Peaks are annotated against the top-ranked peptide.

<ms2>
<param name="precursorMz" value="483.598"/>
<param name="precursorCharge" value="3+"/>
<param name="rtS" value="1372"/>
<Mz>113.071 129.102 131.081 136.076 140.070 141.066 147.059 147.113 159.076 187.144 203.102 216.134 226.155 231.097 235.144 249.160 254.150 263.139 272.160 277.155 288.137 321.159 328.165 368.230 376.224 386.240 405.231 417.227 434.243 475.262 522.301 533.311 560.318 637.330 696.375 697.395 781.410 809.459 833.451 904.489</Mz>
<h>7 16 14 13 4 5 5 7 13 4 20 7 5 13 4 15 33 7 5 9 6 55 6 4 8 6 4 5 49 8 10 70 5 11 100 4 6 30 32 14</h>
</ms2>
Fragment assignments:
- y(4)+, 522.301
- y(5)+, 637.330
- y(7)+, 833.451
- y(7)++, 417.227
- y(8)+, 904.489
- b(2)+, 231.097
- a(2)+, 203.102
Top hit: TEVSKAPVDSFIR, 0.99
Calculated monoisotopic mass: 1447.7671 Da | Matched intensity: 17% | Bond coverage: 5 of 12 | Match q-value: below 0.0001 | Taxon: Akkermansia muciniphila | Neutral mass: 1447.772 Da | Stretches of unproven order: T1-E2, V3-K5, P7-V8, S10-R13

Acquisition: The sample was taken from Akkermansia muciniphila ATCC BAA-835. The sample: strain: MucT (ATCC BAA-835); material: cells; medium: basal medium; treatment: vehicle control; time: 12 h. Cleavage enzyme: trypsin. Measured on Orbitrap Exploris 480 (HCD).